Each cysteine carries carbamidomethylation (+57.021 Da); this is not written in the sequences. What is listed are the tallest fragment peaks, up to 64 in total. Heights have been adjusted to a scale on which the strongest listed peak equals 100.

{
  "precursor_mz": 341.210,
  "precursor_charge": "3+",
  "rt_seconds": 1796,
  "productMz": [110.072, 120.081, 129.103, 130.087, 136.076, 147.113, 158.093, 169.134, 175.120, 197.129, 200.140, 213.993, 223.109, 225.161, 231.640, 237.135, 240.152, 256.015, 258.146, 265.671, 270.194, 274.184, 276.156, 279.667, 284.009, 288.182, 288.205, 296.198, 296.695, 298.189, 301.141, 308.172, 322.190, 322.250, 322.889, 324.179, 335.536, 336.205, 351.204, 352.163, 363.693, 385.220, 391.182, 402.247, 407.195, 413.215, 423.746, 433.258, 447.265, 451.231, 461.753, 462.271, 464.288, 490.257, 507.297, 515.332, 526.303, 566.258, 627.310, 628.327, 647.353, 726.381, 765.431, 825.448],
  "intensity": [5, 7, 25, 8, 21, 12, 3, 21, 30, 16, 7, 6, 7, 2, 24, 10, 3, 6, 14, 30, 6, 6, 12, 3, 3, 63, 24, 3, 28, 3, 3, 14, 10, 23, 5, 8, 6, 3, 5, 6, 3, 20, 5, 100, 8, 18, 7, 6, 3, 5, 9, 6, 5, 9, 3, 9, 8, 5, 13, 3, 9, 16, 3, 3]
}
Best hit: KKSYLNIR (confidence 99%)
Mods: none
Formula: C46H80N14O12
Calculated monoisotopic mass: 1020.6080 Da
Backbone bonds with an ion: 6 of 7
Source protein: Exosome complex component RRP43 (EXOSC8, Q96B26)
Protein's organism: Homo sapiens
Measured neutral mass: 1020.608 Da
Interpreted peaks:
m/z 175.120: y1
m/z 288.205: y2
m/z 402.247: y3
m/z 515.332: y4
m/z 765.431: y6
m/z 447.265: y7(2+)
m/z 129.103: b2(2+)
m/z 507.297: b4
m/z 158.093: y1-NH3
m/z 270.194: y2-H2O
m/z 385.220: y3-NH3
m/z 335.536: precursor-NH3(3+)
m/z 136.076: Y immonium

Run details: The biological material was derived from Homo sapiens. Peptides were produced with trypsin as the protease. Fragmentation technique: HCD.